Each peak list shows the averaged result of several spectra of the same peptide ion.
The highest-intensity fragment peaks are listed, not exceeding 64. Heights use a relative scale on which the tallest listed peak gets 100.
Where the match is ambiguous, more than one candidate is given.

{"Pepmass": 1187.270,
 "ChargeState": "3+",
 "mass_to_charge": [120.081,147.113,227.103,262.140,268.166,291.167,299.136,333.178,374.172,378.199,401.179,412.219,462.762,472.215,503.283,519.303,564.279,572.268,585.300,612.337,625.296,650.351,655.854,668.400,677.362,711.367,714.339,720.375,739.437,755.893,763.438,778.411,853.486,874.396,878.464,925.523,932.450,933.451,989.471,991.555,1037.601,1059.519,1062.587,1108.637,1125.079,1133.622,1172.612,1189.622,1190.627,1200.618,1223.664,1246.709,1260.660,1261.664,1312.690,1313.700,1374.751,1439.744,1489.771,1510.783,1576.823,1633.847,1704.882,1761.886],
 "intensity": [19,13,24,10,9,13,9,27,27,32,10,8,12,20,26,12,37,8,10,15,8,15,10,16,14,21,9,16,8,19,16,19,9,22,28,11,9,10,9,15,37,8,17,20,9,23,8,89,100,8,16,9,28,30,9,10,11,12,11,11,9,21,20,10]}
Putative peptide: ASQNAIEAFGPLLPEFLGGSADLAPSN(+0.98)LTLWSGSK
Confidence: 99%
Mods: deamidation on N27; Matched intensity: 26%; Backbone bonds with an ion: 15 of 34; Source protein: Transketolase 1 (tktA, P27302)
Annotated peaks: 564.28: y5, 378.20: y4, 374.17: int PEF, 472.22: b5, 120.08: imm. F, 778.41: y7, 677.36: y6, 147.11: y1, 291.17: y3, 1489.77: y14, 933.45: b9 isotope, 585.30: b6, 1761.89: y18, 401.18: b4, 1313.70: b13 isotope, 989.47: b10, 714.34: b7, 932.45: b9, 268.17: int GPL, 1312.69: b13

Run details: The material is from Escherichia coli. Fragmentation type: HCD.